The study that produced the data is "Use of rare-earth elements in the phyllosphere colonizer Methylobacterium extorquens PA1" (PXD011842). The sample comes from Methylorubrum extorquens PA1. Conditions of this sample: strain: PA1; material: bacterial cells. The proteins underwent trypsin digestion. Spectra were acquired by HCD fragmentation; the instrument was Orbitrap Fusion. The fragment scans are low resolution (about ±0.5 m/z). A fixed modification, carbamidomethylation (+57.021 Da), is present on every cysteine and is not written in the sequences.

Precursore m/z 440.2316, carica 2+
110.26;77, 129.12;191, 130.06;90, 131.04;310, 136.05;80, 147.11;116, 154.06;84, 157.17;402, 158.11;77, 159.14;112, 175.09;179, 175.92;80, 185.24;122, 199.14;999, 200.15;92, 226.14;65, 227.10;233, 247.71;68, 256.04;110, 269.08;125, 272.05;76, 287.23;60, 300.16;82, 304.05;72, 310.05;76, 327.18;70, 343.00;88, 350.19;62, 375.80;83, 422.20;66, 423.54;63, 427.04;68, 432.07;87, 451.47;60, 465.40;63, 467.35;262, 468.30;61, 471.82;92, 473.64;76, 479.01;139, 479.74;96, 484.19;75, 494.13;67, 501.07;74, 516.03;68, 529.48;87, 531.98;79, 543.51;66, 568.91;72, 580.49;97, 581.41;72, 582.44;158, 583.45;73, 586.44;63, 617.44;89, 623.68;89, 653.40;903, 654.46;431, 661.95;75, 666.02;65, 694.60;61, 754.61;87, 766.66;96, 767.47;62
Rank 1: LIADYER - firm, 99%
PTMs: none
Elemental formula: C39H62N10O13
Calculated monoisotopic mass: 878.4498 Da
Bonds covered: 5 of 6
Neutral mass: 878.449 Da
Residues whose order the peaks leave open: Y5-E6
Assigned peaks:
m/z 175.09: y1
m/z 467.35: y3
m/z 582.44: y4
m/z 653.40: y5
m/z 766.66: y6
m/z 227.10: b2
m/z 157.17: y1-H2O
m/z 287.23: y2-NH3
m/z 199.14: a2
m/z 136.05: immonium Y
m/z 468.30: y3 iso1
m/z 583.45: y4 iso1
m/z 654.46: y5 iso1
m/z 767.47: y6 iso1